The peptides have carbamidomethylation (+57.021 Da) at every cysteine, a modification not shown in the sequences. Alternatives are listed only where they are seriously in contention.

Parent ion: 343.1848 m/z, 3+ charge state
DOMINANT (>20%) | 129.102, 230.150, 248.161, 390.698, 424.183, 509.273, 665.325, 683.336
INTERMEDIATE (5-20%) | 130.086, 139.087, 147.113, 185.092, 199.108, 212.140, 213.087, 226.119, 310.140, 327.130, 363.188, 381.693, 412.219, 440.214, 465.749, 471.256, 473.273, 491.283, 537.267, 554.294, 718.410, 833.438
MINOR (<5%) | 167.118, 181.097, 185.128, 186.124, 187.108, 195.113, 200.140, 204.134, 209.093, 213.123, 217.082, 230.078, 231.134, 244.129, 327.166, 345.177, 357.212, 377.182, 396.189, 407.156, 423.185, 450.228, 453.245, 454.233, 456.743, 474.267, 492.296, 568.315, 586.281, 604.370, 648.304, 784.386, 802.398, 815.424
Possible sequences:
* PPDNIKDTK | very strong, 99%
Bond coverage: 8 of 8; Organism: Homo sapiens; Observed mass: 1026.533 Da; Residues whose order the peaks leave open: none
Fragment ions: 129.102 is y1-18 | 130.086 is y1-17 | 147.113 is y1 | 167.118 is a2 | 185.092 is internal PD-28 | 195.113 is b2 | 213.087 is internal PD | 217.082 is internal DT | 230.078 is internal DN | 230.150 is y2-18 | 231.134 is y2-17 | 244.129 is internal KD | 248.161 is y2 | 310.140 is b3 | 327.130 is internal PDN | 345.177 is y3-18 | 357.212 is internal IKD | 363.188 is y3 | 381.693 is b7-18^2 | 390.698 is b7^2 | 396.189 is a4 | 407.156 is b4-17 | 424.183 is b4 | 440.214 is internal PDNI | 456.743 is y8-18^2 | 465.749 is y8^2 | 471.256 is internal DNIK | 473.273 is y4-18 | 491.283 is y4 | 509.273 is a5 | 537.267 is b5 | 604.370 is y5 | 683.336 is internal PDNIKD | 718.410 is y6 | 815.424 is y7-18 | 833.438 is y7

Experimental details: The sample was taken from Homo sapiens. Dissociation method: HCD.